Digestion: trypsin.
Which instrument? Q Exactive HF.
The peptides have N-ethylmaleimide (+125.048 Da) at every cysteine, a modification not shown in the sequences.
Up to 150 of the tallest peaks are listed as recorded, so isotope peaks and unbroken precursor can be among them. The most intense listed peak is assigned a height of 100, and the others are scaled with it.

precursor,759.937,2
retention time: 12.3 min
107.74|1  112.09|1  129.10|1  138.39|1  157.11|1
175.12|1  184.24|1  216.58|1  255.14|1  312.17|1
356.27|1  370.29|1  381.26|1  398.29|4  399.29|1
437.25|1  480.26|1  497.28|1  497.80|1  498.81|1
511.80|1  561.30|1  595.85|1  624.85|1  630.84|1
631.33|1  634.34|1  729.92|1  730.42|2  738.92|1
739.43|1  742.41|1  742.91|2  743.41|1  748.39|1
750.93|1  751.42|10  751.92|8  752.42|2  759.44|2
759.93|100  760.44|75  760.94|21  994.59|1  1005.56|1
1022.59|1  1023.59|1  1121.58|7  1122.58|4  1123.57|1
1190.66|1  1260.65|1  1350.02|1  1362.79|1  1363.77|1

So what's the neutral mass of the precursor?
1517.859 Da, which is the difference m/z − 1.00728 multiplied by 2.

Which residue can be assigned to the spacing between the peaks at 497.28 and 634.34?
Taking the difference yields 137.06, in agreement with histidine (H), residue mass 137.06.

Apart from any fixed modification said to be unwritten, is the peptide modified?
None to report.

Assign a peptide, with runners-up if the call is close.
1. KLRPLYNHPAGPR [99%]

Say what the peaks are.
759.93 [prec^2], 760.44 [prec^2 M+1], 760.94 [prec^2 M+2], 751.42 [prec-17^2], 751.92 [prec-17^2 M+1], 1121.58 [y10], 398.29 [b3], 1122.58 [y10 M+1], 752.42 [prec-17^2 M+2], 1022.59 [b8], 497.28 [y5], 480.26 [y5-17], 750.93 [prec-18^2], 1023.59 [b8 M+1], 511.80 [b8^2], 630.84 [y11-17^2], 399.29 [b3 M+1], 175.12 [y1], 157.11 [y1-18], 381.26 [b3-17], 112.09 [immonium R-17], 595.85 [b10^2], 312.17 [y3-17], 994.59 [a8], 1190.66 [b10], 255.14 [y2-17], 748.39 [y7], 1260.65 [y11-17], 1005.56 [b8-17], 370.29 [a3], 561.30 [y10^2], 634.34 [y6]

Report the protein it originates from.
Mitochondrial pyruvate carrier 2 (Mpc2, P38718), residues 27 to 39; the same sequence is also encoded elsewhere (other genes: 1).

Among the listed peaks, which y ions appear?
y1, y5, y6, y7 and y10.